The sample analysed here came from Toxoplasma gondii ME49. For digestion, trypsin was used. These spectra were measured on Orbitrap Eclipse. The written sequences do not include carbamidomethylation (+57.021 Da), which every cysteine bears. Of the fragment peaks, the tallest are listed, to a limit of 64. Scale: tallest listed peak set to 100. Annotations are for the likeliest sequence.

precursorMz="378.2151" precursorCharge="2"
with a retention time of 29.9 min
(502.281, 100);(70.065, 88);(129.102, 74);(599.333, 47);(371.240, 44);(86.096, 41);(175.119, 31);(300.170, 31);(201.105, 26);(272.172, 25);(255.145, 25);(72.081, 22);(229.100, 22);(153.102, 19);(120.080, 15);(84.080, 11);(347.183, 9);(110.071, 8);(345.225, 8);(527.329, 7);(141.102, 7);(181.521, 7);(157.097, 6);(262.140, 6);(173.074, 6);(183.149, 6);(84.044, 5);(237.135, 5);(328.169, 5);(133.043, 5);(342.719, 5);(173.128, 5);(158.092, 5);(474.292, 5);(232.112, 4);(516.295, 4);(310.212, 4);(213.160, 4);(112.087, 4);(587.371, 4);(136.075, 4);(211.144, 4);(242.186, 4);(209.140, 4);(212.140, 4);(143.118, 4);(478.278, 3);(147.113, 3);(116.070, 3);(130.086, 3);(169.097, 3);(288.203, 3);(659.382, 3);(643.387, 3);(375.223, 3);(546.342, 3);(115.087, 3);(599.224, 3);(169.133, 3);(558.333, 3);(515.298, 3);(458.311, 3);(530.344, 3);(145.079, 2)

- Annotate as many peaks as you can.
  175.119 -> y1, 272.172 -> y2, 371.240 -> y3, 502.281 -> y4, 599.333 -> y5, 300.170 -> y5^2+, 157.097 -> b2, 158.092 -> y1-17, 255.145 -> y2-17, 129.102 -> a2, 201.105 -> int PM-28, 229.100 -> int PM, 328.169 -> int VPM, 70.065 -> imm(P), 72.081 -> imm(V), 112.087 -> imm(R-17)

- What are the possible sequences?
  GVPMVPR [0.98]